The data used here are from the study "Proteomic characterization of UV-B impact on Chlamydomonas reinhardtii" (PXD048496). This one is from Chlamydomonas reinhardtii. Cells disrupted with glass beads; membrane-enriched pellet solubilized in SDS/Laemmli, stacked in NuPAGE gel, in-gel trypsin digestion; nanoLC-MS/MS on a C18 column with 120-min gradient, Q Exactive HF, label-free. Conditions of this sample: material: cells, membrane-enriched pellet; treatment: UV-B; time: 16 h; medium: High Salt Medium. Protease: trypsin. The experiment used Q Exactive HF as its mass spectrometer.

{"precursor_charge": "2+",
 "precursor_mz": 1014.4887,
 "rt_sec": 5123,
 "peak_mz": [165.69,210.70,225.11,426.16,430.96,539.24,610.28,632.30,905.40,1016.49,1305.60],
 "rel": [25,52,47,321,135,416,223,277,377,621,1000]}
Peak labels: 632.30 = y6; 905.40 = y8; 1305.60 = y12; 426.16 = b4; 539.24 = b5; 610.28 = b6
Top hit: (-17.03)-QQADLALSALEC(+57.02)LPEGSSR
Posterior probability: 90%
Modified residues: cyclisation to pyroglutamate on the N-terminus and carbamidomethylation on C12 | Theoretical neutral mass: 2026.9630 Da | Explained intensity: 75% | Bond coverage: 6 of 18 | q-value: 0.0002 | Species: Chlamydomonas reinhardtii | Order not fixed by the main ion series: Q1-D4, S8-E11, C12-L13, P14-R19